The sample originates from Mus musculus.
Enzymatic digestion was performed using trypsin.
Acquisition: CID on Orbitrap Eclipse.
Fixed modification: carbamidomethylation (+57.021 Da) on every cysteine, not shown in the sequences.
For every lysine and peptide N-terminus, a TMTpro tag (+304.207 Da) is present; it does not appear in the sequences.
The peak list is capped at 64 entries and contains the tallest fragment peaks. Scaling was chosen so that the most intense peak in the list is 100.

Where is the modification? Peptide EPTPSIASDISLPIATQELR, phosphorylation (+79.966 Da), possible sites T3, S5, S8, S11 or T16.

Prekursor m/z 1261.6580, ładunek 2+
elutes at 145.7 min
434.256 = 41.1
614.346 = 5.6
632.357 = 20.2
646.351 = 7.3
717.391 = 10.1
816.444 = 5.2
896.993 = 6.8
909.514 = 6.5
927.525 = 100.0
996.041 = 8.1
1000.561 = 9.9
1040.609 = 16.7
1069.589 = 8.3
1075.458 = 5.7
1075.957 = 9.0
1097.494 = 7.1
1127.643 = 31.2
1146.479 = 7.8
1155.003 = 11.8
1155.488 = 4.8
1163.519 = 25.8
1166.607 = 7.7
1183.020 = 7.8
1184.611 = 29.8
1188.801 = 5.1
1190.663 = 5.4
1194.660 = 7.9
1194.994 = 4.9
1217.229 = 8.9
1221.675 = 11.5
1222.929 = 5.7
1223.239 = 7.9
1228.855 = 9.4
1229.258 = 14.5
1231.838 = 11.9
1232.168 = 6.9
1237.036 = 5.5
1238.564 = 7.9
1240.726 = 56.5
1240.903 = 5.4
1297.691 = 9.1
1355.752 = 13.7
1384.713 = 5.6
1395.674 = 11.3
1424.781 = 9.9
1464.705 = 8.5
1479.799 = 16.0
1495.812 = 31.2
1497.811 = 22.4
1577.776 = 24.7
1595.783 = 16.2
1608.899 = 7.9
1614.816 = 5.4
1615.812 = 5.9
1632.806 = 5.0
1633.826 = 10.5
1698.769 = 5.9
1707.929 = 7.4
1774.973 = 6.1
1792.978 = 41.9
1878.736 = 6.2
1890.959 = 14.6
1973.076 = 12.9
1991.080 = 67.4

The answer is S8, corresponding to EPTPSIAS[+79.9663]DISLPIATQELR. The ions b5 at 816.444 and b7 at 1000.561 fit S8 and not S5. Take y10 at 1127.643, y11 at 1240.726 and y12 at 1355.752: this evidence fits S8 and not S11. What is seen for b3 at 632.357, b7 at 1000.561 and y17 at 1890.959 fits S8 and does not fit T3.

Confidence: firm, 99%
Peak assignments: y8 (927.525) | y19-98 (1991.080) | y11 (1240.726) | y17-98 (1792.978) | b1 (434.256) | y10 (1127.643) | y14-98 (1495.812) | b9-98 (1184.611) | b12-18 (1577.776) | b12-98 (1497.811) | b3 (632.357) | y9 (1040.609) | b12 (1595.783) | y17 (1890.959) | y12 (1355.752) | b10 (1395.674) | y6 (717.391) | b7 (1000.561) | y13-98 (1424.781) | b10-98 (1297.691) | b11-18 (1464.705) | b8-98 (1069.589) | y19-98(2+) (996.041) | y15-98 (1608.899) | y5 (646.351) | y17-98(2+) (896.993) | y8-18 (909.514) | b3-18 (614.346) | b5 (816.444)